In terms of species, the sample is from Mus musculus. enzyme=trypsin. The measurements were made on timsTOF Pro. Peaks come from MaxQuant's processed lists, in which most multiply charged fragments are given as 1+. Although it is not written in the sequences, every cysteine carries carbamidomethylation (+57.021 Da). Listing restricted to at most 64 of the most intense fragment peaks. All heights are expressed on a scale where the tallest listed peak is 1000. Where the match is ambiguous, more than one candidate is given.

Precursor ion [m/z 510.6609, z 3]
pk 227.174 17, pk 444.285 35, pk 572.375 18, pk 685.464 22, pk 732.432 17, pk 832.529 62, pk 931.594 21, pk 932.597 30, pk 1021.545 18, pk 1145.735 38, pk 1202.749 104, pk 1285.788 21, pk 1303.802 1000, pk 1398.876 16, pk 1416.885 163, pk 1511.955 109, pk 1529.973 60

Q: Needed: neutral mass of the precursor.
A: 1528.961 Da. Working: subtract the proton mass 1.00728 from the m/z, then multiply by 3.

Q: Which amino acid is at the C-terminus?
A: That is lysine (K).

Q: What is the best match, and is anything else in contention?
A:
#1 IITGK[+86.0368]VFIKPSIK, probability 90%

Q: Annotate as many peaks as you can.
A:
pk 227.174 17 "b2", pk 444.285 35 "y4", pk 572.375 18 "y5", pk 685.464 22 "y6", pk 732.432 17 "unknown", pk 832.529 62 "y7", pk 931.594 21 "y8", pk 932.597 30 "unknown", pk 1021.545 18 "unknown", pk 1145.735 38 "y9", pk 1202.749 104 "y10", pk 1285.788 21 "y11-H2O", pk 1303.802 1000 "y11", pk 1398.876 16 "y12-H2O", pk 1416.885 163 "y12", pk 1511.955 109 "unknown", pk 1529.973 60 "p"

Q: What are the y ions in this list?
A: y4, y5, y6, y7, y8, y9, y10, y11 and y12.

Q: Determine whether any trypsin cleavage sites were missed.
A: No.

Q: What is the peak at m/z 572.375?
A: m/z 572.375 is labelled y5, which refers to the last 5 residues (KPSIK), charge 1+.

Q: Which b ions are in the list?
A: b2.